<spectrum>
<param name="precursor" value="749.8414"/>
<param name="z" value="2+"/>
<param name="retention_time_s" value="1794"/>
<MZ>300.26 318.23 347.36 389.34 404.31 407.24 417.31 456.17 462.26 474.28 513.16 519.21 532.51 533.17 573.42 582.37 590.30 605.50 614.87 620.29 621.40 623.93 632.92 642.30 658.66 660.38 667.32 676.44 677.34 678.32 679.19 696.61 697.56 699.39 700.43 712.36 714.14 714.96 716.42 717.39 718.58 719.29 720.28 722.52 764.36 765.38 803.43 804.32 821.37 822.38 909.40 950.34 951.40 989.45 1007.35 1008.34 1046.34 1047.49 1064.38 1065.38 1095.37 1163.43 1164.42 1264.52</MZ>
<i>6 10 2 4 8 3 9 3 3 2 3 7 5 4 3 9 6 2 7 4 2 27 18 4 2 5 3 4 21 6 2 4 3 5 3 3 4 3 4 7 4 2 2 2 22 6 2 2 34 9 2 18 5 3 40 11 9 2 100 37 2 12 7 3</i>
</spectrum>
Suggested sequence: FSTVGGESGSAD(cam)TAR
Probability: 45%
Other contenders: other (55%)
Explained peaks:
m/z 1064.38: y11+
m/z 1007.35: y10+
m/z 1065.38: y11+ M+1
m/z 821.37: y8+
m/z 623.93: y13-H2O++
m/z 677.34: y6+
m/z 632.92: y13++
m/z 950.34: y9+
m/z 1163.43: y12+
m/z 1008.34: y10+ M+1
m/z 318.23: b3-H2O+
m/z 822.38: b9+
m/z 582.37: y12++
m/z 417.31: b4-H2O+
m/z 1046.34: y11-H2O+
m/z 519.21: y4+
m/z 1164.42: y12+ M+1
m/z 717.39: y7-NH3+
m/z 678.32: b7+
m/z 590.30: y5+
m/z 765.38: b8+
m/z 951.40: y9+ M+1
m/z 676.44: y14++
m/z 718.58: y7-NH3+ M+1
m/z 716.42: y7-H2O+
m/z 1264.52: y13+
m/z 989.45: y10-H2O+
m/z 407.24: a4+
m/z 803.43: y8-H2O+
m/z 909.40: b10+
m/z 679.19: b7+ M+1
m/z 474.28: b5-H2O+

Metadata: The sample is from Drosophila melanogaster. Digestion: trypsin. Acquisition: CID on LTQ Orbitrap Velos. Fragment m/z values are accurate only to about 0.5.